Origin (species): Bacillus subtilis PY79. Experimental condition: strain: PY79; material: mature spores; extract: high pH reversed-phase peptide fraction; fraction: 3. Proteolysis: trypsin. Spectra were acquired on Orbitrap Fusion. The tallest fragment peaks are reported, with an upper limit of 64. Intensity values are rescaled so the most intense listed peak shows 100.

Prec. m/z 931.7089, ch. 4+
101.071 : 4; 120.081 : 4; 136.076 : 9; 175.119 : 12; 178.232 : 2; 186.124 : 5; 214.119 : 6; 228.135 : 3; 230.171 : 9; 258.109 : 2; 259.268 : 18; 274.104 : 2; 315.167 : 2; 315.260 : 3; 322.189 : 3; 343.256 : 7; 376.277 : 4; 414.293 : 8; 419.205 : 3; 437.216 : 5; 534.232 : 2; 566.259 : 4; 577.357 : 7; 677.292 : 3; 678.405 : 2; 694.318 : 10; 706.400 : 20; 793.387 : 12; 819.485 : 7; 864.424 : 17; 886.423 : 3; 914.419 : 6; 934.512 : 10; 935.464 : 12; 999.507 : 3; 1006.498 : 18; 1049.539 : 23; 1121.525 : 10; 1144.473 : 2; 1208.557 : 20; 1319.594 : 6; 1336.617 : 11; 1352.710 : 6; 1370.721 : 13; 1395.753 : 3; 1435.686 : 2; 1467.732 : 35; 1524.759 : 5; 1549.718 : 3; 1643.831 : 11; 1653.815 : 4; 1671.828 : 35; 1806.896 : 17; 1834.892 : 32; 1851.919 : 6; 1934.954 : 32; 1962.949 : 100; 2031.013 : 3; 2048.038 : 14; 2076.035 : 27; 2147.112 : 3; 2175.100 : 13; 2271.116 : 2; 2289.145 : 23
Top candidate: [TMT6plex]-LAYEIN[Deamidated]DFRDGFYQIVNVQSDAAAVQEFDR
Chance of being right: 99%
Elemental formula: C164[13C]4H248N41[15N]O54; Theoretical neutral mass: 3722.8056 Da; Matched intensity: 90%; Backbone bonds with an ion: 27 of 29; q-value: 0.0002; Protein: Small ribosomal subunit protein bS6 (rpsF, P21468); Location: 48-77; Measured neutral mass: 3722.806 Da; Order taken from the database: F8-R9, F28-D29
Peak assignments: 1962.949 (b14), 1467.732 (b10), 1671.828 (b12), 1834.892 (b13), 1934.954 (a14), 2076.035 (b15), 2289.145 (b17), 1049.539 (b7), 706.400 (b4), 1208.557 (y11), 1006.498 (y9), 1806.896 (a13), 864.424 (y7), 2048.038 (a15), 2175.100 (b16), 935.464 (y8), 793.387 (y6), 175.119 (y1), 1643.831 (a12), 1336.617 (y12), 934.512 (b6), 1121.525 (y10), 694.318 (y5), 230.171 (whole tag), 136.076 (immonium Y), 414.293 (b2), 819.485 (b5), 343.256 (b1), 577.357 (b3), 1319.594 (y12-NH3), 1352.710 (b9), 214.119 (int VN), 437.216 (y3), 1524.759 (b11), 186.124 (int VN-CO), 120.081 (immonium F), 1653.815 (b12-H2O), 566.259 (y4), 101.071 (immonium Q), 2147.112 (a16), 315.260 (a1), 1549.718 (y14), 677.292 (y5-NH3), 228.135 (int VQ), 419.205 (y3-H2O), 1435.686 (y13), 258.109 (int QE), 315.167 (int VQS), 678.405 (a4), 274.104 (int SDA), 534.232 (int N[Deamidated]DFR)